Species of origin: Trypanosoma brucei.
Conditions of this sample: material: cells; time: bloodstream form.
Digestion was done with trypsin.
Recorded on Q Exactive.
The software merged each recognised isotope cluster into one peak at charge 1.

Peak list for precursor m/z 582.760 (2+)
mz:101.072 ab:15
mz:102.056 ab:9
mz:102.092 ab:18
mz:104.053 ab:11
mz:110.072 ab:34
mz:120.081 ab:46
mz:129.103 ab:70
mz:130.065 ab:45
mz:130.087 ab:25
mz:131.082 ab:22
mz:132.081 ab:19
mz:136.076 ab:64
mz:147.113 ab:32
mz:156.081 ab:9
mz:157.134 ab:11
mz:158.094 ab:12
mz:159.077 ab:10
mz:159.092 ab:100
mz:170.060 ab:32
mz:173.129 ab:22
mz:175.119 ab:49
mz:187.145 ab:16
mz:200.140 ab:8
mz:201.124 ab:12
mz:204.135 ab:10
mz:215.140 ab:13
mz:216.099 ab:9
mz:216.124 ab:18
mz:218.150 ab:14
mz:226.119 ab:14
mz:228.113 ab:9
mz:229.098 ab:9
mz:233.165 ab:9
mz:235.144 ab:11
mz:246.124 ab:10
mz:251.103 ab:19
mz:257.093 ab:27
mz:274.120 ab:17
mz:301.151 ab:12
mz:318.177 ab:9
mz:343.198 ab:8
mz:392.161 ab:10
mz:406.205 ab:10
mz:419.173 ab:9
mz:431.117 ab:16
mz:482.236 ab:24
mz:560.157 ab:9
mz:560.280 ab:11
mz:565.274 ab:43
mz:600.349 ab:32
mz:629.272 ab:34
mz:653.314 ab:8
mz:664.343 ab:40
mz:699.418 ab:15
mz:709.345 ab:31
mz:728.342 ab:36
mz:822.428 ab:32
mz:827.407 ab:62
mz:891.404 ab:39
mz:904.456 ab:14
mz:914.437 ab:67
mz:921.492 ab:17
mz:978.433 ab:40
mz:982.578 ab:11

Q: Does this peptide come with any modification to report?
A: Yes, the following: oxidation on M5.

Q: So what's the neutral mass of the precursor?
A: 1163.505 Da, calculated as (m/z − 1.00728) × 2.

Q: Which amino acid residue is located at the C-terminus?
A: The residue is arginine (R).

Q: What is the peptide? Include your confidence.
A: WSYVM[+15.9949]SGYR
Reliability: 0.99

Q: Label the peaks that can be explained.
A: Imm-M (104.05); Imm-Y (136.08); y1-NH3+ (158.09); Imm-W (159.09); y1+ (175.12); a2+ (246.12); b2+ (274.12); b3-H2O+ (419.17); y4+ (482.24); y5-CH4SO+ (565.27); y5+ (629.27); y6-CH4SO+ (664.34); y6+ (728.34); y7-CH4SO+ (827.41); y7+ (891.40); y8-CH4SO+ (914.44); y8+ (978.43)

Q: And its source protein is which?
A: Retrotransposon hot spot (RHS) protein, putative (3B10.190, Q584M7), residues 205 to 213 (not unique: other genes encoding it, 2).